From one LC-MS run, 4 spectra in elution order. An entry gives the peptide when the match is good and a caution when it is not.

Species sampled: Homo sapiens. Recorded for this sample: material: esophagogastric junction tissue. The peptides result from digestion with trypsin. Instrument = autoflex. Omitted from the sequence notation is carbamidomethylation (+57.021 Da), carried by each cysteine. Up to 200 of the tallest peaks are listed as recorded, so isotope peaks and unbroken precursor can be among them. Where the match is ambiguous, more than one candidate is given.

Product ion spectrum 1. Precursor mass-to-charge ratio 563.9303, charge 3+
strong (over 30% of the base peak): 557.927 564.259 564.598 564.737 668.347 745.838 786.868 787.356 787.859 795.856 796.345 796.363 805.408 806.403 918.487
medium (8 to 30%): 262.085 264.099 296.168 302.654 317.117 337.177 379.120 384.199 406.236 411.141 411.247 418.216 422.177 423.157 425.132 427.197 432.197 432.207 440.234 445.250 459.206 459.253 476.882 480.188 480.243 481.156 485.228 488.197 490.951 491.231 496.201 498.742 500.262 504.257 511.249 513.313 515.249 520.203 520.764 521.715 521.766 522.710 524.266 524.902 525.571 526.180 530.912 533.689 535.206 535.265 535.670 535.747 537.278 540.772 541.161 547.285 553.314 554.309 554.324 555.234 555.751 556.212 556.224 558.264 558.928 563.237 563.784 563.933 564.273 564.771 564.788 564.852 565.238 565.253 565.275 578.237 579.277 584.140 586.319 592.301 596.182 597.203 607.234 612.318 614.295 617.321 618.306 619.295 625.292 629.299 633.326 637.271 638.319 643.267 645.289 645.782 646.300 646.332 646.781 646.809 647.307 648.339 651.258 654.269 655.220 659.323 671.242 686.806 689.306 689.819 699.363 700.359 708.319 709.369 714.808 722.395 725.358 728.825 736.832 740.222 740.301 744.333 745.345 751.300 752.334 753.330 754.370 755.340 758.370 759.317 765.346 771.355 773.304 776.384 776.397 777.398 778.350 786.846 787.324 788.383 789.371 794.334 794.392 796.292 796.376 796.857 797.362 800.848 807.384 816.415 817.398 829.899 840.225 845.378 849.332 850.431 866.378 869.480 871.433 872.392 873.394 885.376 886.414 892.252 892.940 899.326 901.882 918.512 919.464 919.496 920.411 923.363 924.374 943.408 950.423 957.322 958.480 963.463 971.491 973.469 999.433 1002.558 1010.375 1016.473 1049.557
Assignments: y3 = 440.23, y4 = 553.31, y5 = 668.35, y6 = 805.41, y7 = 918.49, y8²⁺ = 524.27, y11²⁺ = 689.82, y13²⁺ = 795.86, y13³⁺ = 530.91, b6 = 643.27, b8 = 885.38, y6-NH3 = 788.38, y13-H2O²⁺ = 786.85, y13-NH3²⁺ = 787.36, b5-H2O = 496.20, precursor-H2O³⁺ = 557.93, precursor³⁺ = 563.93, precursor-H2O³⁺ iso1 = 558.26, y13-NH3²⁺ iso1 = 787.86, y13²⁺ iso1 = 796.36, y7 iso1 = 919.50
Proposed sequence: VET[Dehydrated]SDEEIHDLHQR
How sure: possible
Other candidates: VE[Dehydrated]TSDEEIHDLHQR [unlikely]
Too few site-determining ions to place the modification firmly.

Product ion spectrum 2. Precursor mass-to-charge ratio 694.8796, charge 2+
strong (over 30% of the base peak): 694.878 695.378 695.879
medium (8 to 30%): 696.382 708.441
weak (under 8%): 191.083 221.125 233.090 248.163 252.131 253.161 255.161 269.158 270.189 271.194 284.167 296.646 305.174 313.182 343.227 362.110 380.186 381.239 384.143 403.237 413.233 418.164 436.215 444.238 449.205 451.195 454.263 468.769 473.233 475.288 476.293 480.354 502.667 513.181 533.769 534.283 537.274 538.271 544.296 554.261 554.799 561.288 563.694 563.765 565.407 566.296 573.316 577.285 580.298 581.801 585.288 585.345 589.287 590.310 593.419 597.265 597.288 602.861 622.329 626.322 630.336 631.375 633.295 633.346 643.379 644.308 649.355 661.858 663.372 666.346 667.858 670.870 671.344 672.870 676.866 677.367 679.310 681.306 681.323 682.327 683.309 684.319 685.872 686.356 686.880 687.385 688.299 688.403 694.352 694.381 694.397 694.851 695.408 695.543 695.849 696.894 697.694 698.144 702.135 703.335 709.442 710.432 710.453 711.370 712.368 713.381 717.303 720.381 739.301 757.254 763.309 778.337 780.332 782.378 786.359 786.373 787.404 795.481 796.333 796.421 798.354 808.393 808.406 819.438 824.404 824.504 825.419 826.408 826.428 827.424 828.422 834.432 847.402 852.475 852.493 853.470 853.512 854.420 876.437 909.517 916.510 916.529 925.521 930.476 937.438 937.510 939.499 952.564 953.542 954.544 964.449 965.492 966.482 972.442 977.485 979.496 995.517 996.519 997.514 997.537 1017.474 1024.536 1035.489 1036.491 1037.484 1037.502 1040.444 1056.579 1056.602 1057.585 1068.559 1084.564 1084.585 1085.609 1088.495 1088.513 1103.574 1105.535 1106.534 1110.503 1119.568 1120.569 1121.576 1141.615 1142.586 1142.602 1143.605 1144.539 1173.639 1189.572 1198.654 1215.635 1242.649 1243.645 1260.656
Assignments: y2 = 248.16, y4 = 436.22, y5 = 537.27, y7 = 681.32, y11 = 1119.57, b2 = 270.19, b5 = 593.42, b6 = 708.44, b7 = 795.48, b8 = 852.49, b9 = 953.54, b10 = 1084.59, b11 = 1141.62, b12 = 1242.65, y8-H2O = 778.34, b2-NH3 = 253.16, b9-NH3²⁺ = 468.77, b10-NH3²⁺ = 534.28, a8 = 824.50, precursor-H2O²⁺ = 685.87, precursor-NH3²⁺ = 686.36, precursor²⁺ = 694.88, y7 iso1 = 682.33, precursor²⁺ iso1 = 695.38, b6 iso1 = 709.44, b9 iso1 = 954.54, y11 iso1 = 1120.57, y11 iso2 = 1121.58, b12 iso1 = 1243.65
Proposed sequence: LRPLLDSGTMGTK
How sure: confident

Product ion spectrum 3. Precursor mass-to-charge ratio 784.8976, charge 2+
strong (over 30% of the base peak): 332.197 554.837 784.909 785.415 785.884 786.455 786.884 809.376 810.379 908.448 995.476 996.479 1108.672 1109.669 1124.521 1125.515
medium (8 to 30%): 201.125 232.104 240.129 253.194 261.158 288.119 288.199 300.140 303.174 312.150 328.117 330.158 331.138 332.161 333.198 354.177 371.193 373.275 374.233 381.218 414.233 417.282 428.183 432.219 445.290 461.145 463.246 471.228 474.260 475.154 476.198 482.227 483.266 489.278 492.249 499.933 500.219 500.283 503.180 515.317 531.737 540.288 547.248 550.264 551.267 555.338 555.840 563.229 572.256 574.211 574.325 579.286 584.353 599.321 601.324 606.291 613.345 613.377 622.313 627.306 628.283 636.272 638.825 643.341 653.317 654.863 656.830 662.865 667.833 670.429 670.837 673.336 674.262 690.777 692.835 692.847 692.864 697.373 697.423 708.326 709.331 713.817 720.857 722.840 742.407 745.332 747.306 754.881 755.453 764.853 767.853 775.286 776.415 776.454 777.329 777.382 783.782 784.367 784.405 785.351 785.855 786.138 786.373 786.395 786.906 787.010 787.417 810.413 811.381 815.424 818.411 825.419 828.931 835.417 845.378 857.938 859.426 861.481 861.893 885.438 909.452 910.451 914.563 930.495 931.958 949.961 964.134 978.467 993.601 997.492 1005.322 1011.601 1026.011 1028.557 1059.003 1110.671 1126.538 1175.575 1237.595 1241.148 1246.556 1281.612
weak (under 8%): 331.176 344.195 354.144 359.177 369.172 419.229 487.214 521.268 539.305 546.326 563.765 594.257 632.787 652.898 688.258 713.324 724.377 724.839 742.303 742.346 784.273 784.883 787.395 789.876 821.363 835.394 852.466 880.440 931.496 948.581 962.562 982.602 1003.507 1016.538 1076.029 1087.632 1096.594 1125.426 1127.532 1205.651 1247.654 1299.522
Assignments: y2 = 303.17, y3 = 432.22, y4 = 579.29, y5 = 708.33, y6 = 809.38, y7 = 908.45, y8 = 995.48, y9 = 1124.52, y10 = 1237.60, y11²⁺ = 692.84, b3 = 332.20, b5 = 574.33, b8 = 861.48, y8-NH3 = 978.47, b6-H2O = 643.34, b7-H2O = 742.41, a5 = 546.33, b3 iso1 = 333.20, y5 iso1 = 709.33, y6 iso1 = 810.38, y6 iso2 = 811.38, y7 iso1 = 909.45, y7 iso2 = 910.45, y8 iso1 = 996.48, y9 iso1 = 1125.52
Proposed sequence: ALFLESVTEFEQR
How sure: confident

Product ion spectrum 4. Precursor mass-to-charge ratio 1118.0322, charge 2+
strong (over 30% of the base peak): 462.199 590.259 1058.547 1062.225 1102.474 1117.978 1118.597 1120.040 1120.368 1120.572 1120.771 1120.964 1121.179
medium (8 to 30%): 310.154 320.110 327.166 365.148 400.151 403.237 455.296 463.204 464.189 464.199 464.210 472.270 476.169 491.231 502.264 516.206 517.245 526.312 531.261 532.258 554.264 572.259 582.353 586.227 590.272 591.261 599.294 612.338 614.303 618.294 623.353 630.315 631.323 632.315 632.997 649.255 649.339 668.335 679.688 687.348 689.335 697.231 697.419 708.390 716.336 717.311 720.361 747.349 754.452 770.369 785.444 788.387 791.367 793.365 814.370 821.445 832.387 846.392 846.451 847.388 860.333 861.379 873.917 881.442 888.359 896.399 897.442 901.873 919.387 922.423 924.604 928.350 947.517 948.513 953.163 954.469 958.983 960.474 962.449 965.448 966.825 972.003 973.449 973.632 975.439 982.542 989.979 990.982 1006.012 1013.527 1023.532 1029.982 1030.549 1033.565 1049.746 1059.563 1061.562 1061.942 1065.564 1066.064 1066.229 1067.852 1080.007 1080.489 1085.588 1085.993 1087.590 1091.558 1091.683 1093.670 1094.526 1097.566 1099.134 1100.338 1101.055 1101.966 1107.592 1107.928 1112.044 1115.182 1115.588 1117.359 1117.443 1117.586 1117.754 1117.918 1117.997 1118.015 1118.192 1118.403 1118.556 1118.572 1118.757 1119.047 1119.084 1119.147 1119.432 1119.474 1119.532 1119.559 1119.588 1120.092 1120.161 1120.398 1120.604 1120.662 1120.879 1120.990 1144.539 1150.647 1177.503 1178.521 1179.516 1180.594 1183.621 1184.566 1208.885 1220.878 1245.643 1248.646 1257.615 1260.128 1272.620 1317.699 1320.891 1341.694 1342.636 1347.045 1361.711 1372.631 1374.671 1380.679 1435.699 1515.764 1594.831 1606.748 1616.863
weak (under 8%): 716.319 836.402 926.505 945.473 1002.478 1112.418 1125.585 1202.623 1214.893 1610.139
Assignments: y3 = 365.15, y4 = 462.20, y5 = 590.26, y6 = 689.34, y8 = 861.38, y12 = 1177.50, b5 = 531.26, b6 = 630.32, b8 = 832.39, b9 = 945.47, b10 = 1058.55, b11 = 1115.59, b12 = 1202.62, b14 = 1374.67, y11-H2O = 1102.47, b8-H2O = 814.37, b11-H2O = 1097.57, a10 = 1030.55, y4 iso1 = 463.20, y5 iso1 = 591.26, b6 iso1 = 631.32
Proposed sequence: SACVLVSDILGSATGDVQPTMN
How sure: probable